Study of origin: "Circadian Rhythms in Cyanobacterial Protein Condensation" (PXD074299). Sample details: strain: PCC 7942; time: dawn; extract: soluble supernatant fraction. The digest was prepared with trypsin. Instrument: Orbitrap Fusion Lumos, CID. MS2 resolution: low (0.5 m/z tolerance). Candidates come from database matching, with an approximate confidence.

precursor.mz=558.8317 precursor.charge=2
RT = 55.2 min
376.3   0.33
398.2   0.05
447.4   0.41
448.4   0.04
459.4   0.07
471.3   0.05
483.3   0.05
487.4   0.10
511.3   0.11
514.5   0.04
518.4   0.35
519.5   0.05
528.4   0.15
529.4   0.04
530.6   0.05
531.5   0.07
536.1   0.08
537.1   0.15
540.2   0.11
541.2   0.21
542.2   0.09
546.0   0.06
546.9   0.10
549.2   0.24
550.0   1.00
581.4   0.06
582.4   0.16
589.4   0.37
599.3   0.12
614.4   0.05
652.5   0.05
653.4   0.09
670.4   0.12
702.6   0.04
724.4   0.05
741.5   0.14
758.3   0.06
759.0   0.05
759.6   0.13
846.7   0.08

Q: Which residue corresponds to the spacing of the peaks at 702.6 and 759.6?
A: The distance between the peaks is 57.0, which fits the residue mass of glycine (G), 57.0.

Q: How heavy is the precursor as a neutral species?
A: Taking the proton mass 1.00728 off the m/z and then multiplying by 2 gives 1115.649 Da.

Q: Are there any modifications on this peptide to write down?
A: Yes, the peptide bears a TMT 6/10/11-plex tag on K10.

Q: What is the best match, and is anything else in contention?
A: QAASGLAAAK(tmt)
Conf.: confident, 99%

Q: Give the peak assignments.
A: 550.0: precursor-H2O²⁺, 447.4: y2, 589.4: y4, 518.4: y3, 376.3: y1, 582.4: b7-NH3, 528.4: b6, 741.5: b9, 759.6: y6, 670.4: b8, 599.3: b7, 511.3: b6-NH3, 653.4: b8-NH3, 846.7: y7, 459.4: y8²⁺, 581.4: b7-H2O, 724.4: b9-NH3, 652.5: b8-H2O, 519.5: y3 M+1, 398.2: b5-NH3, 702.6: y5, 529.4: b6 M+1, 448.4: y2 M+1

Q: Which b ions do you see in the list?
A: b6, b7, b8 and b9.

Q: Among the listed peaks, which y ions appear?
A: y1, y2, y3, y4, y5, y6, y7 and y8.

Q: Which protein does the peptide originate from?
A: C-phycocyanin alpha subunit (cpcA1, P13530), residues 34 to 43; it is shared, with other genes numbering 1.

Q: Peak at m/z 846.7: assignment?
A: Peak at m/z 846.7, assigned y7: the last 7 residues (SGLAAAK), charge 1+.